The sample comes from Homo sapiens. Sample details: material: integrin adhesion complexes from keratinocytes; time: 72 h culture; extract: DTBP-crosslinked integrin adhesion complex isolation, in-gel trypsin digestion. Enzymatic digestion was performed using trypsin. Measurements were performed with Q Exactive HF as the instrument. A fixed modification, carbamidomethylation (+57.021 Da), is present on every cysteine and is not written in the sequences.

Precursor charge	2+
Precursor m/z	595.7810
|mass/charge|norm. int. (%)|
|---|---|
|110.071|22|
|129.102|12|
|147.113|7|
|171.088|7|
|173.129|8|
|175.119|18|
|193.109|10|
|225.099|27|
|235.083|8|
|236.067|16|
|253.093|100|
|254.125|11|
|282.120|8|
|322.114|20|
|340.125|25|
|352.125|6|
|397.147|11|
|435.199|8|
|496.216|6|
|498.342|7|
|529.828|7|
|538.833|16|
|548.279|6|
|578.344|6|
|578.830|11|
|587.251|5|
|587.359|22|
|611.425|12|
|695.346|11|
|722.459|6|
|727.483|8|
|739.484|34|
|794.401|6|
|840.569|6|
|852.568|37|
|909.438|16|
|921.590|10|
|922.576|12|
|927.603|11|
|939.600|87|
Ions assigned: y(1) 175.119 | y(5) 548.279 | y(6) 695.346 | y(8) 909.438 | b(2) 282.120 | b(3) 397.147 | b(4) 496.216 | a(2) 254.125 | imm H 110.071
Peptide call: H[Oxidation]QDVFSSAQR
P(correct): 70%